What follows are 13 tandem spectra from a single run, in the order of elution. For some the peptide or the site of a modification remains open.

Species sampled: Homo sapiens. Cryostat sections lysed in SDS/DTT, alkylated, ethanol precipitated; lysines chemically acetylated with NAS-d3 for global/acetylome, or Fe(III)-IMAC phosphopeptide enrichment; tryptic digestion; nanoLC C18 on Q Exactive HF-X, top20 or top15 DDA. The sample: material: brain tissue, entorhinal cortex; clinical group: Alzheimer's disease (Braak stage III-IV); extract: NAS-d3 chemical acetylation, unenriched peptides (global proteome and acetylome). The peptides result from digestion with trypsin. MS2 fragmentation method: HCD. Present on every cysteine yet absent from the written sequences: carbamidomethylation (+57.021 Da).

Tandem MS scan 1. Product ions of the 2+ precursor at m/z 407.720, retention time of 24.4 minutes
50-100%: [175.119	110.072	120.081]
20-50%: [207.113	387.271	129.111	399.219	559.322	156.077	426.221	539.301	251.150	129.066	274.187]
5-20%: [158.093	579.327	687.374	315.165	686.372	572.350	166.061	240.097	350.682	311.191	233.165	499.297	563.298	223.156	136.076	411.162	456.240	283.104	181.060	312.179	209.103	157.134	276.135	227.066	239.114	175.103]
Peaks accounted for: 175.119: y1 +R, 312.179: y2 +H, 426.221: y3 +N, 539.301: y4 +L, 686.372: y5 +F, 129.066: b2 +GA, 276.135: b3 +F, 158.093: y1-NH3, 110.072: immonium H, 120.081: immonium F
Ranked matches:
* GAFLNHR [98%]
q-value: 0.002
Specificity: one end was not made by the enzyme

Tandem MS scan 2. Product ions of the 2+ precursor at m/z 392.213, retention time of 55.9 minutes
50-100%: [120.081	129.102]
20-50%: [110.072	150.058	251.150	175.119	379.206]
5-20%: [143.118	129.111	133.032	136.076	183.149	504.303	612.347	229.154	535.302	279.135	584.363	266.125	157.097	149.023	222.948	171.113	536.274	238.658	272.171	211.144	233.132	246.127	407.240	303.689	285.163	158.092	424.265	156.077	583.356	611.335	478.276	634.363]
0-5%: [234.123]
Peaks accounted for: 150.058: y1 +M, 157.097: b2 +GV, 407.240: b4 +LH, 535.302: b5 +Q, 634.363: b6 +V, 129.102: a2, 379.206: int. LHQ, 478.276: int. VLHQ, 110.072: immonium H
Ranked matches:
* GVLHQVM [60%]

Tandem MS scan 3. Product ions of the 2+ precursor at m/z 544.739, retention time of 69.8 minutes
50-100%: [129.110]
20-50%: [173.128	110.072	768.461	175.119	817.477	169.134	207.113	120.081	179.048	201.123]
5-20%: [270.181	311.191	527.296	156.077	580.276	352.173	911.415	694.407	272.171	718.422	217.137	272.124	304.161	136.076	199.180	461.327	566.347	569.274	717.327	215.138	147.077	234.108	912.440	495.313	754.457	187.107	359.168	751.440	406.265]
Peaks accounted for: none
Ranked matches: unknown

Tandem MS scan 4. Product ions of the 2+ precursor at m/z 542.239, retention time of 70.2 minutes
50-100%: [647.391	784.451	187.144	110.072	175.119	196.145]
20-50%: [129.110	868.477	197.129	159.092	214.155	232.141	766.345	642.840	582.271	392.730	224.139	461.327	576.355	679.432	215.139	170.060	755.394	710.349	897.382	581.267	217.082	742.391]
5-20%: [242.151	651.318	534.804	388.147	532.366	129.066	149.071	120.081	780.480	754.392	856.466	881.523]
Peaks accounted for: 175.119: y1 +R, 651.318: y5, 766.345: y6 +D, 897.382: y7 +M, 120.081: immonium F, 159.092: immonium W
Ranked matches:
* WMDNSFQR [85%]
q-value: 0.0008
Specificity: one end was not made by the enzyme

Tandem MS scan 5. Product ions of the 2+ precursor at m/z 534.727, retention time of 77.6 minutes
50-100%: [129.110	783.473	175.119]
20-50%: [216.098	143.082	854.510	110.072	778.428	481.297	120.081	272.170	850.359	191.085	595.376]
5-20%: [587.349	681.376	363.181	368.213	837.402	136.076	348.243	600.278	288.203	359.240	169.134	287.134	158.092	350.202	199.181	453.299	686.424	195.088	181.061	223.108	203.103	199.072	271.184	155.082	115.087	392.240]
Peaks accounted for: 175.119: y1 +R, 600.278: y4 +YFD, 850.359: y6 +SY, 158.092: y1-NH3, 191.085: a2, 120.081: immonium F, 136.076: immonium Y
Ranked matches:
* SMSYYFDR [55%]

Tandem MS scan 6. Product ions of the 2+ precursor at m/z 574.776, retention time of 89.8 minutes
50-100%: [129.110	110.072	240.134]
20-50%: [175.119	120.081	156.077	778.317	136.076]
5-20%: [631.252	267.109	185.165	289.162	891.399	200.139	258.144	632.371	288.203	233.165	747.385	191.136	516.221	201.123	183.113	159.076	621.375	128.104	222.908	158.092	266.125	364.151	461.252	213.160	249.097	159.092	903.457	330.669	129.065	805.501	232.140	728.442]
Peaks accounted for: 156.077: y1 +H, 516.221: y4 +TMQ, 631.252: y5 +D, 778.317: y6 +F, 891.399: y7 +L, 159.076: b2 +AS, 258.144: b3 +V, 266.125: y2-H2O, 267.109: y2-NH3, 240.134: b3-H2O, 185.165: int. VL-CO, 213.160: int. VL, 364.151: int. FDT, 110.072: immonium H, 120.081: immonium F
Ranked matches:
* ASVLFDTMQH [99%]
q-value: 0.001
Specificity: one end was not made by the enzyme

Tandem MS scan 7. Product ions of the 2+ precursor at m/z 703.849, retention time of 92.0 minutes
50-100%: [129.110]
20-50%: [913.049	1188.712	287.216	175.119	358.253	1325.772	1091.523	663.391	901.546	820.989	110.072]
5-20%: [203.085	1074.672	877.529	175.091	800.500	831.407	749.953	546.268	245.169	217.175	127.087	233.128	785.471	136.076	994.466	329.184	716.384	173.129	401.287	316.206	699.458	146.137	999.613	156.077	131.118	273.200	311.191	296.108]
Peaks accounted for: 175.119: y1 +R, 716.384: y5, 831.407: y6 +D, 994.466: y7 +Y, 1091.523: y8 +P, 546.268: y8++, 203.085: b2 +AM, 175.091: a2, 110.072: immonium H, 136.076: immonium Y
Ranked matches:
* AMLPYDQYLHR [99%]
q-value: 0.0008
Specificity: one end was not made by the enzyme

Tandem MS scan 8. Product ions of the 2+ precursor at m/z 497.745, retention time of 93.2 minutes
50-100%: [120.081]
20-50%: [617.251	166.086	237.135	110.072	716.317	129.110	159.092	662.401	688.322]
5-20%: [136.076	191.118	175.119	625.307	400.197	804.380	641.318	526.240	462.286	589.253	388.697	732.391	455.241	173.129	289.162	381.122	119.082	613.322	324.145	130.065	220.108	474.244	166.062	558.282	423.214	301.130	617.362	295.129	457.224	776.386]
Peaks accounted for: 166.086: y1 +F, 237.135: b2 +VH, 400.197: b3 +Y, 457.224: b4 +G, 617.251: b5 +C, 716.317: b6 +V, 220.108: b4-H2O++, 589.253: a5, 688.322: a6, 301.130: int. HY, 381.122: int. YGC, 110.072: immonium H, 120.081: immonium F, 136.076: immonium Y
Ranked matches:
* VHYGCVIF [99%]
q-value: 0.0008
Specificity: one end was not made by the enzyme

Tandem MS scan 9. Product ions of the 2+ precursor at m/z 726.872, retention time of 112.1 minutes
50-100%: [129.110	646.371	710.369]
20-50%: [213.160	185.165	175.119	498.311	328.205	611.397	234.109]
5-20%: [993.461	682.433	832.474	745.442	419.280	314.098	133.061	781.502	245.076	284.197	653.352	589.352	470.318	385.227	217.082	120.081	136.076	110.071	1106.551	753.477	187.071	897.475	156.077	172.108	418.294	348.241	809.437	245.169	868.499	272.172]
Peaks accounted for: 133.061: y1 +N, 234.109: y2 +T, 993.461: b10, 1106.551: b11 +I, 217.082: y2-NH3, 110.071: immonium H
Ranked matches:
* GHDLSPLASDILTN [80%]

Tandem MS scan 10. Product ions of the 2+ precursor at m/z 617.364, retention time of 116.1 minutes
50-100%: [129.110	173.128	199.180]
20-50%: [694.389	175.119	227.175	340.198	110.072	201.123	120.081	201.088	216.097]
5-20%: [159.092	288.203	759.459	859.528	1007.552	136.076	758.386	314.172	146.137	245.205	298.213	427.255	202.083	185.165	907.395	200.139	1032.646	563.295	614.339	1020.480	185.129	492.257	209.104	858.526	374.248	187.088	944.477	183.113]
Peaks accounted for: 340.198: y3 +HAL, 694.389: y7, 1007.552: y10 +AEL, 227.175: b2 +LL, 298.213: b3 +A, 427.255: b4 +E, 185.129: y2-H2O, 199.180: a2, 314.172: int. LAE, 492.257: int. PASVH, 563.295: int. PASVHA, 110.072: immonium H
Ranked matches:
* LLAELPASVHAL [85%]
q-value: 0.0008
Specificity: one end was not made by the enzyme

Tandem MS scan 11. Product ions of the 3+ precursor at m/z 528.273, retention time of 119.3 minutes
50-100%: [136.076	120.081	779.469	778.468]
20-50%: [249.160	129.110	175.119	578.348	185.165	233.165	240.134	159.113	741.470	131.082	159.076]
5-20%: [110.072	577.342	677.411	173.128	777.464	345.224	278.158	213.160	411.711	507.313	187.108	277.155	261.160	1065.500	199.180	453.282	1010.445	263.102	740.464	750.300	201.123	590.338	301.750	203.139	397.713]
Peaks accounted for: 203.139: y2 +AL, 453.282: y4 +HL, 590.338: y5 +H, 159.076: b2 +AS, 240.134: b3-H2O, 131.082: a2, 110.072: immonium H, 120.081: immonium F
Ranked matches:
* ASVLFDTMQHHLAL [85%]
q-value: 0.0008
Specificity: one end was not made by the enzyme

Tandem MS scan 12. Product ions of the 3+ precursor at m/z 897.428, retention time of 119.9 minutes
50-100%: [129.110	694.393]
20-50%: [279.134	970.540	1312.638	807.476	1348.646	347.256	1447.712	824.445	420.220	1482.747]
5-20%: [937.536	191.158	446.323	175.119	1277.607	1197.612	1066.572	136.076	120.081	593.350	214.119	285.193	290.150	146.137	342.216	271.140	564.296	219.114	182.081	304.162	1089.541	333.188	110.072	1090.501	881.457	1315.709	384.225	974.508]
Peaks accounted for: 175.119: y1 +R, 304.162: y2 +E, 974.508: y8, 1089.541: y9 +D, 1277.607: y11 +GM, 1348.646: y12 +A, 1447.712: y13 +V, 136.076: immonium Y
Ranked matches:
* YDEMVESMKKVAGMDVELTVEER selected as M+2 [90%]

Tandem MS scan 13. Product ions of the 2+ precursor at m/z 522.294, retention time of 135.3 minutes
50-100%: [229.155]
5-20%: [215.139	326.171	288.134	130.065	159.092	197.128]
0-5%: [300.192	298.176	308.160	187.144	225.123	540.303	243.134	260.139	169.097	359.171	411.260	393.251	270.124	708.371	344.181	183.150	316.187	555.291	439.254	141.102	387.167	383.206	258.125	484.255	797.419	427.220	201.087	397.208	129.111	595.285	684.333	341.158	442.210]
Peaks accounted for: 229.155: y2 +PL, 300.192: y3 +A, 243.134: b2 +EL, 344.181: b3 +T, 225.123: b2-H2O, 326.171: b3-H2O, 439.254: b4-H2O, 540.303: b5-H2O, 797.419: b7-H2O, 215.139: a2, 316.187: a3, 141.102: int. AP-CO, 169.097: int. AP, 258.125: int. WA, 260.139: int. TW-CO, 270.124: int. TW-H2O, 288.134: int. TW, 341.158: int. TWA-H2O, 359.171: int. TWA, 159.092: immonium W
Ranked matches:
* ELTITWAPL [98%]
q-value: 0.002
Specificity: one end was not made by the enzyme